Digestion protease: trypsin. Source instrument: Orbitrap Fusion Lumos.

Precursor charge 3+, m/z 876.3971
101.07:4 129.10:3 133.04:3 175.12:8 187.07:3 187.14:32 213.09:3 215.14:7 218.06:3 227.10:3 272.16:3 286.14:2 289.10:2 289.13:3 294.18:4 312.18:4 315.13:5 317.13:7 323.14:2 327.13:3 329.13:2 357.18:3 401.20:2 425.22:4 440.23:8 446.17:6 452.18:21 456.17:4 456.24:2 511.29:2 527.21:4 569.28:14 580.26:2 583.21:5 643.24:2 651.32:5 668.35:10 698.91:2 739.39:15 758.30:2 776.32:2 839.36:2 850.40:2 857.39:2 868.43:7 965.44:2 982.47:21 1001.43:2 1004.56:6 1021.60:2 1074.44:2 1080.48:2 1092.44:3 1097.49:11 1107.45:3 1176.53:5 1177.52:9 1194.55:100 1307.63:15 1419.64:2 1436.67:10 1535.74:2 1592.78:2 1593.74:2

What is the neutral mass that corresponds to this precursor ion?
2626.169 Da, from (m/z − 1.00728) × 3.

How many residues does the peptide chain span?
The peptide is 23 residues long.

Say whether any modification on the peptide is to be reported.
Yes, modified as follows: carbamidomethylation on C6 and carbamidomethylation on C9.

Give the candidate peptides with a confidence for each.
TIGEQC(cam)SVC(cam)GVELPDNEAVEQHR (99%)

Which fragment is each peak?
1194.55 [y10]; 187.14 [a2]; 982.47 [y8]; 739.39 [y6]; 1307.63 [y11]; 569.28 [y4]; 1097.49 [y9]; 1436.67 [y12]; 668.35 [y5]; 1177.52 [y10-NH3]; 440.23 [y3]; 175.12 [y1]; 868.43 [y7]; 215.14 [b2]; 317.13 [int. VC(cam)G]; 446.17 [int. C(cam)GVE]; 315.13 [int. GEQ]; 651.32 [y5-NH3]; 1176.53 [y10-H2O]; 312.18 [y2]; 456.17 [int. PDNE]; 101.07 [immonium Q]; 527.21 [int. PDNEA]; 327.13 [int. PDN]; 213.09 [int. PD]; 357.18 [int. VEQ]; 187.07 [int. GE]; 272.16 [b3]; 218.06 [int. C(cam)G]; 133.04 [immonium C(cam)]; 1092.44 [b10]; 857.39 [b8-H2O]; 286.14 [int. GVE]; 1074.44 [b10-H2O]; 965.44 [y8-NH3]; 401.20 [b4]; 289.10 [int. QC(cam)]; 1419.64 [y12-NH3]; 1080.48 [y9-NH3]; 776.32 [b7]; 1535.74 [y13]